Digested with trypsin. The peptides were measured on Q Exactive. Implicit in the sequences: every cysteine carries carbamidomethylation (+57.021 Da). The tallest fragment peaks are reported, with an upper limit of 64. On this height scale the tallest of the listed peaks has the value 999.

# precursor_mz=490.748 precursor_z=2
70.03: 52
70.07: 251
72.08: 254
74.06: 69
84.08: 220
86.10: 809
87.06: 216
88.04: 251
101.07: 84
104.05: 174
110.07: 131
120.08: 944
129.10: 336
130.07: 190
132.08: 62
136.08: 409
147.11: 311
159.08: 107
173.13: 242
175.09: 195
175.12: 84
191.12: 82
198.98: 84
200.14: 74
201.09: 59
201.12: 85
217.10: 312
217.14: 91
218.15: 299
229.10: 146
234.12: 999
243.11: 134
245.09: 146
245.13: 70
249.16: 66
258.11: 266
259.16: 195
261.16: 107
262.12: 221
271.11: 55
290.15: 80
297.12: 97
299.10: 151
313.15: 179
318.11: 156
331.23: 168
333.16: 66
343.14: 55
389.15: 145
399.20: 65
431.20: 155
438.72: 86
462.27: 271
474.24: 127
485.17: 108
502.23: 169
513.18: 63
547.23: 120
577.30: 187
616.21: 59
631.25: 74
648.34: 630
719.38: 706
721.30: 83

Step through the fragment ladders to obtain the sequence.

Precursor at m/z 490.748 and 2+, hence neutral mass 979.481 Da.

y series, C-terminal end first, starting from the mass of water plus a proton (19.018):
y1 147.11: +128.09 = K
y2 218.15: +71.04 = A
y3 331.23: +113.08 = L/I
y4 462.27: +131.04 = M
y5 577.30: +115.03 = D
y6 648.34: +71.04 = A
y7 719.38: +71.04 = A
Last y ion to MH+: 261.11 = a gap that could be F + N

From a start of one proton (1.007), the b ions read from the N-terminal end:
b2 262.12: +261.11 = a gap that could be F + N
b3 333.16: +71.04 = A

These steps get as far as <gap 261.11>AADMLAK, leaving the gaps open. Mass does not tell L from I, so L stands for either.

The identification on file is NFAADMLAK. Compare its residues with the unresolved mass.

261.11 Da is NF, whose residues add up to 261.111.
Calculated mass 979.480 Da; observed 979.481 Da.

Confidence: 0.99
Peak annotations: 84.08: imm(K-NH3); 86.10: imm(L/I); 87.06: a1; 88.04: imm(D); 104.05: imm(M); 120.08: imm(F); 129.10: y1-H2O; 147.11: y1; 200.14: y2-H2O; 201.12: y2-NH3; 217.14: internal ML-CO; 218.15: y2; 234.12: a2; 245.09: b2-NH3; 245.13: internal ML; 258.11: internal AAD; 262.12: b2; 318.11: internal ADM; 331.23: y3; 333.16: b3; 389.15: internal AADM; 431.20: internal ADML; 462.27: y4; 577.30: y5; 648.34: y6; 719.38: y7